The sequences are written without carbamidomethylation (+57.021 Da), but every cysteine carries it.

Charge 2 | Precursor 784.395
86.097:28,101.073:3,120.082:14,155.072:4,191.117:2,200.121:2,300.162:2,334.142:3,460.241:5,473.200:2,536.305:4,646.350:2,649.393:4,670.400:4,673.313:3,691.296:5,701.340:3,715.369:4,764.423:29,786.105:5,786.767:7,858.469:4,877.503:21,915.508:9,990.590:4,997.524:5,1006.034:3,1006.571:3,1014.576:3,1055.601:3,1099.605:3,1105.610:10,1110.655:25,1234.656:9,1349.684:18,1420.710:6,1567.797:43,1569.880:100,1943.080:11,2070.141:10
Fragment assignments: 536.305 (y4) | 649.393 (y5) | 764.423 (y6) | 877.503 (y7) | 990.590 (y8) | 1105.610 (y9) | 1234.656 (y10) | 1349.684 (y11) | 1420.710 (y12) | 334.142 (b3) | 691.296 (b6) | 191.117 (a2) | 1567.797 (p) | 86.097 (imm L/I) | 120.082 (imm F)
Putative IDs:
1. FADEDLIDLFELK - 0.99
Elemental formula: C73H110N14O24 | Cleavages seen: 9 of 12 | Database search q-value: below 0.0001 | Order not fixed by the main ion series: F10-K13

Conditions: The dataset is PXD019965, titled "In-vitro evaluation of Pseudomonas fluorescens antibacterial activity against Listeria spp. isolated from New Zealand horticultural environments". This one is from Pseudomonas fluorescens. Protease used: trypsin. MS instrument: TripleTOF 6600.